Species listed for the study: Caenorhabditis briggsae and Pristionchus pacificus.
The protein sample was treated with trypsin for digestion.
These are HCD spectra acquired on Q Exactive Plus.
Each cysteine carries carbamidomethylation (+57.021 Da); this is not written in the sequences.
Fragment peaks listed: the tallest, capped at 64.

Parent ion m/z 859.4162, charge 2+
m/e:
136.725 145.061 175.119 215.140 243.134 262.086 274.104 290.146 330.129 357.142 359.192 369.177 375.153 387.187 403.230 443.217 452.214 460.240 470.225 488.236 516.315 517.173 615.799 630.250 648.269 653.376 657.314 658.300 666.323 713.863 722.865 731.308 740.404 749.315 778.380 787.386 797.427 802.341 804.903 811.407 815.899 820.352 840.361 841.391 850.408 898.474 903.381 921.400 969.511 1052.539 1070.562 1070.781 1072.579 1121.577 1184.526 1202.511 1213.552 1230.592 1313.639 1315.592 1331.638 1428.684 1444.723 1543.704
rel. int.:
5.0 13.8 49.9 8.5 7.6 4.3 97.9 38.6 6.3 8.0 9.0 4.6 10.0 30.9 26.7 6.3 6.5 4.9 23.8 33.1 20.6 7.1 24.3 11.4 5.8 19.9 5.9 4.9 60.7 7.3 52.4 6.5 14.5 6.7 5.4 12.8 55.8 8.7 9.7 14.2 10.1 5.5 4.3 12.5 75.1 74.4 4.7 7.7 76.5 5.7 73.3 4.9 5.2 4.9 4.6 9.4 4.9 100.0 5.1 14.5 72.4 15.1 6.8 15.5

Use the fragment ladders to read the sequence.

A precursor at m/z 859.4162 with charge 2+ means a neutral mass of 1716.818 Da.

The y ladder begins at 19.018 (water plus a proton) and is read from the C-terminus:
y1 175.119: +156.101 = R
y2 290.146: +115.027 = D
y3 403.230: +113.084 = L/I
y4 516.315: +113.085 = L/I
y5 653.376: +137.061 = H
y6 740.404: +87.028 = S
y7 797.427: +57.023 = G
y8 898.474: +101.047 = T
y9 969.511: +71.037 = A
y10 1070.562: +101.051 = T
y11 1230.592: +160.030 = C(+57.02)
y12 1331.638: +101.046 = T
y13 1444.723: +113.085 = L/I
Between the last y ion and the whole peptide (MH+): 273.10 = possibly C(+57.02) + L/I, or S + W

b series (read from the N-terminus; start 1.007, a proton):
b2 145.061: +144.054 = possibly G + S
b3 274.104: +129.043 = E
b4 387.187: +113.083 = L/I
b5 488.236: +101.049 = T
b6 648.269: +160.033 = C(+57.02)
b7 749.315: +101.046 = T
b8 820.352: +71.037 = A
b9 921.400: +101.048 = T
b ion 1202.511: +281.111 = an open gap
b ion 1315.592: +113.081 = L/I
b ion 1428.684: +113.092 = L/I
b ion 1543.704: +115.020 = D
Subtracting water and the last b ion from MH+: 156.11 = R

Sequence with mass gaps: [144.054 Da]ELTCTATGSHLLDR. L is written for L/I.

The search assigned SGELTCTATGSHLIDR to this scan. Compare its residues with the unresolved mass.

Gap 144.054 -> SG (144.053)
Whole peptide: calculated 1716.810 Da, measured 1716.818.

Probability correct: 99%
Fragment matches: y1 +R 175.119, y2 +D 290.146, y3 +I 403.230, y4 +L 516.315, y5 +H 653.376, y6 +S 740.404, y7 +G 797.427, y8 +T 898.474, y9 +A 969.511, y10 +T 1070.562, y11 +C 1230.592, y11++ 615.799, y12 +T 1331.638, y12++ 666.323, y13 +L 1444.723, y13++ 722.865, y14++ +E 787.386, y15++ +G 815.899, b2 +SG 145.061, b3 +E 274.104, b4 +L 387.187, b5 +T 488.236, b6 +C 648.269, b7 +T 749.315, b8 +A 820.352, b9 +T 921.400, b12 +GSH 1202.511, b13 +L 1315.592, b13++ 658.300, b14 +I 1428.684, b15 +D 1543.704, y12-H2O 1313.639, y12-H2O++ 657.314, y13-H2O++ 713.863, y14-H2O++ 778.380, b4-H2O 369.177, b5-H2O 470.225, b6-H2O 630.250, b7-H2O 731.308, b8-H2O 802.341, b9-H2O 903.381, a4 359.192, a5 460.240, p-H2O++ 850.408, internal LT 215.140, internal EL 243.134, internal TC 262.086